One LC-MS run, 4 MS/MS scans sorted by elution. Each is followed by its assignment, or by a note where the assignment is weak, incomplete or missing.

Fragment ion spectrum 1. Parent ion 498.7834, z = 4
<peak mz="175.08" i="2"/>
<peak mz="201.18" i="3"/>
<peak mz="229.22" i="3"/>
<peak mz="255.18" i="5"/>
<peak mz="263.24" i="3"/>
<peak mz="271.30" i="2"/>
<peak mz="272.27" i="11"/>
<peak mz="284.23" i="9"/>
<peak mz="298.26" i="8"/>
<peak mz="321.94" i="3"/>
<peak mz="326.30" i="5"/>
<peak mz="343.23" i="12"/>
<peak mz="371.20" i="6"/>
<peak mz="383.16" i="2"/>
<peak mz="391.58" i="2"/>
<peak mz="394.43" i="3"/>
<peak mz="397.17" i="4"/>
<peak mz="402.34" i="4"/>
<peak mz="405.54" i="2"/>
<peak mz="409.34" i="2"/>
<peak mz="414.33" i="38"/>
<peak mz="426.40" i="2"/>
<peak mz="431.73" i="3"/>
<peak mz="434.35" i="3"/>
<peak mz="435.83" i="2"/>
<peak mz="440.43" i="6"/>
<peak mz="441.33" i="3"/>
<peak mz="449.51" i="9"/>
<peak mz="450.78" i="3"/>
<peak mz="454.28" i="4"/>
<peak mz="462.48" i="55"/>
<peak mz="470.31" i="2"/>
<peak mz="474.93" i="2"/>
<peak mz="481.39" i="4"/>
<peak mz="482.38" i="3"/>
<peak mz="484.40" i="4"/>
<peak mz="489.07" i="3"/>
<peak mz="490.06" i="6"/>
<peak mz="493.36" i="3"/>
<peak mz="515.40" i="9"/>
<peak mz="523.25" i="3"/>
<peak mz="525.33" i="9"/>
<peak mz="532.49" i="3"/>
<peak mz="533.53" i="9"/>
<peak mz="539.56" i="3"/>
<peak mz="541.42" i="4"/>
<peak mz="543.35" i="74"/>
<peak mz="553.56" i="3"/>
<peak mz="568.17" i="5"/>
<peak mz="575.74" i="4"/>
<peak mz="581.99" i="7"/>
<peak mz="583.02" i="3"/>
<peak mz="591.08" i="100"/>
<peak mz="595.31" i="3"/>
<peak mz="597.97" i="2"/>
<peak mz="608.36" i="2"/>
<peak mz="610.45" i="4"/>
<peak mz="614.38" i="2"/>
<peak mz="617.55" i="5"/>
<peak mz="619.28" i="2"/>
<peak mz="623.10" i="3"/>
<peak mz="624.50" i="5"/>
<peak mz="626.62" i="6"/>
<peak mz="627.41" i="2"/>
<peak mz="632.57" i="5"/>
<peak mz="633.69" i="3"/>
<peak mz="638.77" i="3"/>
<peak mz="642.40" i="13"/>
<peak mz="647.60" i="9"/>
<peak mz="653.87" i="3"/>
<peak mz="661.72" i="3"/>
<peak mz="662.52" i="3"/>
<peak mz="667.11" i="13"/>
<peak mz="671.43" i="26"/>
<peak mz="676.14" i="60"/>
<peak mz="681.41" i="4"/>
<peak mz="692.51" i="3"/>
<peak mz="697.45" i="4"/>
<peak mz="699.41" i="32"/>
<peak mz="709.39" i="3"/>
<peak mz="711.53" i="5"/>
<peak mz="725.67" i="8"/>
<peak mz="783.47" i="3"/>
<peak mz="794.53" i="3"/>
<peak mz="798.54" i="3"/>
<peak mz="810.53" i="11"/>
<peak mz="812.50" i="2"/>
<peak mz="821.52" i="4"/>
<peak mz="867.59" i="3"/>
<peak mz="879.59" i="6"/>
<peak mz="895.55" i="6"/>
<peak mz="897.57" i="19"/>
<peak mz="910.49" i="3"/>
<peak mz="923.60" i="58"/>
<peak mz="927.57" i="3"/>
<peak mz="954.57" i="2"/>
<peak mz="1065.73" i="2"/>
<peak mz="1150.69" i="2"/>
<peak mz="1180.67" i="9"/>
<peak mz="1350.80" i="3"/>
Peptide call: K[Methyl]KPLETVSPADLGVEAAPR (low, 45%); alternatively KK[Methyl]PLETVSPADLGVEAAPR (low, 45%)
Annotation for the first candidate:
175.08 → y_1
255.18 → y_2-NH3
271.30 → b_2
272.27 → y_2
343.23 → y_3
414.33 → y_4
449.51 → b_8^2
481.39 → b_4
525.33 → y_5-H2O
533.53 → b_10^2
543.35 → y_5
591.08 → b_11^2
610.45 → b_5
642.40 → y_6
647.60 → b_12^2
667.11 → b_13-H2O^2
676.14 → b_13^2
681.41 → y_7-H2O
699.41 → y_7
711.53 → b_6
810.53 → b_7
812.50 → y_8
879.59 → b_8-H2O
897.57 → b_8
927.57 → y_9
1065.73 → b_10
1180.67 → b_11
1350.80 → b_13

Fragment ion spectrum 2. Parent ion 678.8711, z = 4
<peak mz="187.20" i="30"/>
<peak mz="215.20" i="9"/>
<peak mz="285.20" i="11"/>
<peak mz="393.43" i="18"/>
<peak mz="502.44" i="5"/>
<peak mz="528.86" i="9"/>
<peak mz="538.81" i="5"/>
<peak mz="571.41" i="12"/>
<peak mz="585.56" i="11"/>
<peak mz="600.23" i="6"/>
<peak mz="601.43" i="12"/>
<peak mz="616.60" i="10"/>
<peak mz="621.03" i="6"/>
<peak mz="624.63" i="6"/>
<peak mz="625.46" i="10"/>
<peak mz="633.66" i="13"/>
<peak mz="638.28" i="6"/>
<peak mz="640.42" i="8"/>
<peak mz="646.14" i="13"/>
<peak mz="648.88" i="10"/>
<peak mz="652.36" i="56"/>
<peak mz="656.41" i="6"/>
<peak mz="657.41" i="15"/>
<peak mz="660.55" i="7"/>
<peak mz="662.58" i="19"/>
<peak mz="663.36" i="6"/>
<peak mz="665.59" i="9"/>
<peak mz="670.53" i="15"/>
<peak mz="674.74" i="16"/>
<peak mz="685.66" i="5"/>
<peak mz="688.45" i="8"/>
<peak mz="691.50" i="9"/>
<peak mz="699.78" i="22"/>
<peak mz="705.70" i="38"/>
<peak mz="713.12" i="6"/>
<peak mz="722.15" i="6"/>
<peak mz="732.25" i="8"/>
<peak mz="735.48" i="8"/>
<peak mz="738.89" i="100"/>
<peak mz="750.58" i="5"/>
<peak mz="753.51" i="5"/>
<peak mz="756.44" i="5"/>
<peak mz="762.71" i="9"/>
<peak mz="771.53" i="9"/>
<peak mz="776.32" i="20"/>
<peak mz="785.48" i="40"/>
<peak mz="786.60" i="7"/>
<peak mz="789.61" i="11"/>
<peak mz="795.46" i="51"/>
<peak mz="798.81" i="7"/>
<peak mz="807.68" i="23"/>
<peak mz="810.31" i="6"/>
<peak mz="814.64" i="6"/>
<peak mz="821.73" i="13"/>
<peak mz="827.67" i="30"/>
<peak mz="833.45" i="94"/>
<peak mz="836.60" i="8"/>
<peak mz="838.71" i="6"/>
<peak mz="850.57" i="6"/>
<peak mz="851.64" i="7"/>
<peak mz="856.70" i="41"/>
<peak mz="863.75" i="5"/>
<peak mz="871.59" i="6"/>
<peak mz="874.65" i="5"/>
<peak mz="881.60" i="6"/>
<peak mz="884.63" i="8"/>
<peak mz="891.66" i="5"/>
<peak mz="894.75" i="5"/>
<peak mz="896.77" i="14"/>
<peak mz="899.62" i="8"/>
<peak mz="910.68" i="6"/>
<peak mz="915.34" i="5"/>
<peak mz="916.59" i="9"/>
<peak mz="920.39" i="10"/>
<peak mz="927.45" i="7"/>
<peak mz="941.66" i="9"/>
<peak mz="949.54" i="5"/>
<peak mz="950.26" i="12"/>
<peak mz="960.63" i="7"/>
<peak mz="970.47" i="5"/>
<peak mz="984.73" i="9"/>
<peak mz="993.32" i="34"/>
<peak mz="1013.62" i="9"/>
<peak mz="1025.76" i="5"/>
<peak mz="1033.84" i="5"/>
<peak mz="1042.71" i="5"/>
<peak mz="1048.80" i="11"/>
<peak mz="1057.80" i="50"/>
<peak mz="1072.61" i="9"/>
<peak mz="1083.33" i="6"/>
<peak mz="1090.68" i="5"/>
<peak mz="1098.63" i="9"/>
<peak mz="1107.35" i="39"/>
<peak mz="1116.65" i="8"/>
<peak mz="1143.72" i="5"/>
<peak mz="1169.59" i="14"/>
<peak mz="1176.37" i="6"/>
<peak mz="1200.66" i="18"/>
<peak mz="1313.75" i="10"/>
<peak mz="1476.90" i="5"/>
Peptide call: TLNGLVESGKVHYLGASTLRPNAWK at M+1 (very high, 99%)
Annotation:
187.20 → a_2
215.20 → b_2
633.66 → y_17^3
657.41 → y_12^2
662.58 → y_18^3
705.70 → y_19^3
732.25 → b_21^3
738.89 → y_13^2
753.51 → y_6-H2O
756.44 → b_14^2
771.53 → y_6
795.46 → y_22^3
807.68 → y_14^2
833.45 → y_23^3
856.70 → y_15^2
871.59 → b_9
884.63 → y_7
949.54 → y_17^2
993.32 → y_18^2
1048.80 → y_19-H2O^2 or b_20^2
1057.80 → y_19^2
1072.61 → y_9
1098.63 → b_11
1107.35 → y_20^2
1143.72 → y_10
1200.66 → y_11
1313.75 → y_12
1476.90 → y_13

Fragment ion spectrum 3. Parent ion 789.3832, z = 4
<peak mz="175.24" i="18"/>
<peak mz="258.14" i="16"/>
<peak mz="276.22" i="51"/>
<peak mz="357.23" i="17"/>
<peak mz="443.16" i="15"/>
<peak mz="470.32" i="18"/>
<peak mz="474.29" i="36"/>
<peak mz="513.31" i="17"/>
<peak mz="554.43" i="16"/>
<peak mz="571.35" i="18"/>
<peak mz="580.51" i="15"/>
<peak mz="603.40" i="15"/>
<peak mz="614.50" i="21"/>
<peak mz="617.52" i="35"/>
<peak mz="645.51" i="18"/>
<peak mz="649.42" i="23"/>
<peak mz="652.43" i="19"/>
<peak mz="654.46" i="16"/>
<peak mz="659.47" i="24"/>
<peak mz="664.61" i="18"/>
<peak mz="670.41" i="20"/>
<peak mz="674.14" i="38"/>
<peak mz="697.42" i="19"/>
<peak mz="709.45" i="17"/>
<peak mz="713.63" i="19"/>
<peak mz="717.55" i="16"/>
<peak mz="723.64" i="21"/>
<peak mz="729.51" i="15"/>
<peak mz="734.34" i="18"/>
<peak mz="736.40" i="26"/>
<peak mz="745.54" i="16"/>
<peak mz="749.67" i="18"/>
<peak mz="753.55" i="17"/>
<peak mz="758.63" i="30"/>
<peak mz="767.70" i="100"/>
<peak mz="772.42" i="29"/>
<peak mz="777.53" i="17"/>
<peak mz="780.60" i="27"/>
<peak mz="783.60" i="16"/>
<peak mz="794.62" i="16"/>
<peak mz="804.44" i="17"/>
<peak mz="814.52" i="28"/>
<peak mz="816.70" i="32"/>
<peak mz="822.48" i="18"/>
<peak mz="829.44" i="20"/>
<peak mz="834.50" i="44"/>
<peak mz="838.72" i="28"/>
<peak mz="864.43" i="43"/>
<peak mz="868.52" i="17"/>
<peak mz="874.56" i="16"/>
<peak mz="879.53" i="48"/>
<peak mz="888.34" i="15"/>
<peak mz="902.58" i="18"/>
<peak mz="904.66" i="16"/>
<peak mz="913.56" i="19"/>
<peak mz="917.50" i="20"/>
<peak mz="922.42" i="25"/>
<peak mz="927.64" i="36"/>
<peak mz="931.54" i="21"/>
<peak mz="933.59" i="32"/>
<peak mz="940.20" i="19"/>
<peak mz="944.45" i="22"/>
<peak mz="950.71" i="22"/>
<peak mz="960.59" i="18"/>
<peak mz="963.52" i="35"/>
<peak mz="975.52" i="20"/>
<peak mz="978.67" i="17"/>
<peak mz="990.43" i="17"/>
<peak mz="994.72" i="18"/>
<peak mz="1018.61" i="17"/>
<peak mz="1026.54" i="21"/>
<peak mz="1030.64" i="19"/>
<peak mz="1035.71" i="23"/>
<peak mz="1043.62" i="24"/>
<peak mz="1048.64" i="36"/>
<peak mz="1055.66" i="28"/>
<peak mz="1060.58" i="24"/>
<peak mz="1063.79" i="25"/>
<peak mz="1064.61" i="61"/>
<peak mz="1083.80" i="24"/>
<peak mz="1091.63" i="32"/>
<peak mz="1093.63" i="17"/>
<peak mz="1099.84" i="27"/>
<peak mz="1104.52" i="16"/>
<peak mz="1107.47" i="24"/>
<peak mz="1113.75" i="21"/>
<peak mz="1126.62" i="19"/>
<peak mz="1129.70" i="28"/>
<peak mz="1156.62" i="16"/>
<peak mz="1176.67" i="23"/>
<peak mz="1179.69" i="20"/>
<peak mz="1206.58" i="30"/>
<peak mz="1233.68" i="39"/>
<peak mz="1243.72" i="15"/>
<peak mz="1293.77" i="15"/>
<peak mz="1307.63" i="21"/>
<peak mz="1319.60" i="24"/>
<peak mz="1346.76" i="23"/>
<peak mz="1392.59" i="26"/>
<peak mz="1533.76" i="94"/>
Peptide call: D[Carbamidomethyl]GLYTEMREDDDVLVLGQDVGKNGGVFR (very low, 15%); alternatively DGLYTE[Carbamidomethyl]MREDDDVLVLGQDVGKNGGVFR (very low, 15%); alternatively DGLYTEMRED[Carbamidomethyl]DDVLVLGQDVGKNGGVFR (very low, 10%); alternatively DGLYTEM[Carbamidomethyl]REDDDVLVLGQDVGKNGGVFR (very low, 10%)
Annotation for the first candidate:
175.24 → y_1
617.52 → y_12^2
649.42 → y_6
674.14 → y_13^2
723.64 → y_14^2
736.40 → b_6
777.53 → y_7
829.44 → y_16^2
834.50 → y_8
933.59 → y_9
944.45 → y_18^2
1030.64 → y_10-H2O
1048.64 → y_10
1176.67 → y_11
1233.68 → y_12
1346.76 → y_13

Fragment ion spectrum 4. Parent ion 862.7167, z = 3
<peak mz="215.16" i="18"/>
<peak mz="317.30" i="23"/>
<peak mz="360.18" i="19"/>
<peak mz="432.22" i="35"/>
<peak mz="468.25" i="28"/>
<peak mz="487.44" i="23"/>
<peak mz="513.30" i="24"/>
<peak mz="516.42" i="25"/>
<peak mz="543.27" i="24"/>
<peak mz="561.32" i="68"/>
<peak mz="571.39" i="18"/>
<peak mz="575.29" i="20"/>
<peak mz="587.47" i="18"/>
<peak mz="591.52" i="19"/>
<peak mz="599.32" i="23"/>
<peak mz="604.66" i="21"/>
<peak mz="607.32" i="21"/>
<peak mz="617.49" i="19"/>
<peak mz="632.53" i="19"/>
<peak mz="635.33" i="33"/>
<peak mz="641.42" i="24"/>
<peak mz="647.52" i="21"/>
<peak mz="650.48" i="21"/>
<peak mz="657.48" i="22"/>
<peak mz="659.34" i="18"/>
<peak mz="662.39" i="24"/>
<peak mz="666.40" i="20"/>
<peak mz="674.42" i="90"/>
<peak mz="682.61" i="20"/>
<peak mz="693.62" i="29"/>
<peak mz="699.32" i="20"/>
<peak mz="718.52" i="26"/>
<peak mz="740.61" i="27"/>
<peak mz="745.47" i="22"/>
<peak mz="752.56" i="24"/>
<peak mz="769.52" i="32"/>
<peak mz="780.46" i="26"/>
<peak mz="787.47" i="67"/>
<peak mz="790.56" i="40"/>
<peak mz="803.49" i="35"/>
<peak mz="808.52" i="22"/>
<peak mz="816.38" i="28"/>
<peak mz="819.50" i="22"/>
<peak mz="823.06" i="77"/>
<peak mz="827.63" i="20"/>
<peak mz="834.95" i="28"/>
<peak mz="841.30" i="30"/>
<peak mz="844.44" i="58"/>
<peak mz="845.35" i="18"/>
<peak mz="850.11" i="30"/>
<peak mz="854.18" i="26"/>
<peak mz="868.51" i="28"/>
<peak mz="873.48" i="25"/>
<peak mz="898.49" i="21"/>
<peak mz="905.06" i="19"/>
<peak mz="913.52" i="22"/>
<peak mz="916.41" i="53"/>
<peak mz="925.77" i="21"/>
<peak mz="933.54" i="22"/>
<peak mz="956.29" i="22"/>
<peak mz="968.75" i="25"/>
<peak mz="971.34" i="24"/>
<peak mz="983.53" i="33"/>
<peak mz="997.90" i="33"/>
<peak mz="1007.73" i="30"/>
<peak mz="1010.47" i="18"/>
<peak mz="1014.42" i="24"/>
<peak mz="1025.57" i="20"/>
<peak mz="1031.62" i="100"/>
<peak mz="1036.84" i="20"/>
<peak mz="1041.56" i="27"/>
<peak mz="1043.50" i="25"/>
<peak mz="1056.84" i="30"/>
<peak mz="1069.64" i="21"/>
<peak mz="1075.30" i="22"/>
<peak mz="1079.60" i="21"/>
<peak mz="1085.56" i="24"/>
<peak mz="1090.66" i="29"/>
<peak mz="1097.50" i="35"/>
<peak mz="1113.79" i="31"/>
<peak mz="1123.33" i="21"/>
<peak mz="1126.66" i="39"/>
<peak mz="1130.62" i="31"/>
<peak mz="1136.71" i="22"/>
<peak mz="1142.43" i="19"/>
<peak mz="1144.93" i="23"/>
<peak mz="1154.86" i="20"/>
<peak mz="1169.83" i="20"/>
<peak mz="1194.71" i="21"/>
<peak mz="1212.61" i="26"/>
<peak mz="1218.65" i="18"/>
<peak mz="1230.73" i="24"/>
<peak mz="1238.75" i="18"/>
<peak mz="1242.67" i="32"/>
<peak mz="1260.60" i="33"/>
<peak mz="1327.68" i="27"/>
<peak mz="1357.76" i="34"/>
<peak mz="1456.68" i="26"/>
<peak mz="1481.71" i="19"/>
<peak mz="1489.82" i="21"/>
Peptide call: N[Deamidated]VASDFYDALDDEVDELLEDAAR (very high, 98%)
Annotation:
215.16 → b_2
317.30 → y_3
432.22 → y_4
516.42 → y_9^2
543.27 → y_5-H2O
561.32 → y_5
635.33 → b_6
674.42 → y_6
745.47 → y_13^2
769.52 → b_14-H2O^2
787.47 → y_7
898.49 → y_8-H2O
913.52 → b_8
916.41 → y_8
1031.62 → y_9
1097.50 → b_10
1126.66 → b_20-H2O^2
1130.62 → y_10
1212.61 → b_11
1456.68 → b_13
1489.82 → y_13

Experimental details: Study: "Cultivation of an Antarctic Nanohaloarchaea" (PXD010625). Recorded for this sample: run type: fraction series; organism: Candidatus Nanohaloarchaeum antarcticus with Halorubrum lacusprofundi (enrichment co-culture); material: cells (whole cell protein extract); extract: SDS-PAGE gel slice, in-gel trypsin digest; fraction: gel slice below 52 kDa. Protein cleavage by trypsin. Spectrometer: Orbitrap Fusion Lumos. The fragment scans are low resolution (about ±0.5 m/z).